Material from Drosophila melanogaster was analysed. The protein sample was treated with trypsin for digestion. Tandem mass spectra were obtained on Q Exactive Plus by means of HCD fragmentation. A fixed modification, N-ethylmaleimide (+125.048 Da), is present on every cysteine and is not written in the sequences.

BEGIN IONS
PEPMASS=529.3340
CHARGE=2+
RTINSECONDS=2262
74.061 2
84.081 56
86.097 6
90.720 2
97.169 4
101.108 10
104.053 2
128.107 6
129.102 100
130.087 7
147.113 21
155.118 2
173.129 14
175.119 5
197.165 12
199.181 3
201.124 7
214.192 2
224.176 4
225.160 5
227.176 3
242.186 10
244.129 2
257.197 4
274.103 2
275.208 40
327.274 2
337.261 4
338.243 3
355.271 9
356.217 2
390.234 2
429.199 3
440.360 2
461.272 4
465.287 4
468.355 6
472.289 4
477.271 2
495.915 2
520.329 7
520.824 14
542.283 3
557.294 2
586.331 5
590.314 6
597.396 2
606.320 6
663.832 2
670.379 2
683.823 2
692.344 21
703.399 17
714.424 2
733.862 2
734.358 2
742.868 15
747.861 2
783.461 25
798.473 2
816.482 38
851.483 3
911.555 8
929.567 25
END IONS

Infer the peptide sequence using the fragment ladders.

Precursor m/z 529.3340 at 2+ works out to 1056.653 Da neutral mass.

y series read C-terminus first; origin at water plus a proton (19.018):
y1 147.113: +128.095 = K
y2 275.208: +128.095 = K
y3 390.234: +115.026 = D
y4 461.272: +71.038 = A
y5 590.314: +129.042 = E
y6 703.399: +113.085 = L/I
y7 816.482: +113.083 = L/I
y8 929.567: +113.085 = L/I
Intact peptide (MH+) less the final y ion: 128.09 = K

Reading from the N-terminal end, the b series starts at a proton (1.007):
b2 242.186: +241.179 = a gap that may be K + L/I (this step gives no order)
b3 355.271: +113.085 = L/I
b4 468.355: +113.084 = L/I
b5 597.396: +129.041 = E
b 783.461: +186.065 = a gap that may be W, or A + D, or E + G (this step gives no order)
b 911.555: +128.094 = K
From: last b ion; to: whole peptide (MH+ - H2O); difference: 128.10 = K

Spectrum assigned to KLIIEADKK (calc. 1056.654 Da). The ladders do not distinguish L from I.

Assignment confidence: 0.99
Peak labels:
147.11 y1+
275.21 y2+
390.23 y3+
461.27 y4+
590.31 y5+
703.40 y6+
816.48 y7+
929.57 y8+
465.29 y8++
242.19 b2+
355.27 b3+
468.36 b4+
597.40 b5+
783.46 b7+
911.56 b8+
129.10 y1-H2O+
130.09 y1-NH3+
257.20 y2-H2O+
798.47 y7-H2O+
224.18 b2-H2O+
225.16 b2-NH3+
337.26 b3-H2O+
338.24 b3-NH3+
101.11 a1+
214.19 a2+
327.27 a3+
440.36 a4+
520.33 precursor-H2O++
520.82 precursor-NH3++
199.18 internal LI-CO
227.18 internal LI
244.13 internal DK
356.22 internal IIE
429.20 internal IEAD
84.08 imm K-NH3
86.10 imm L/I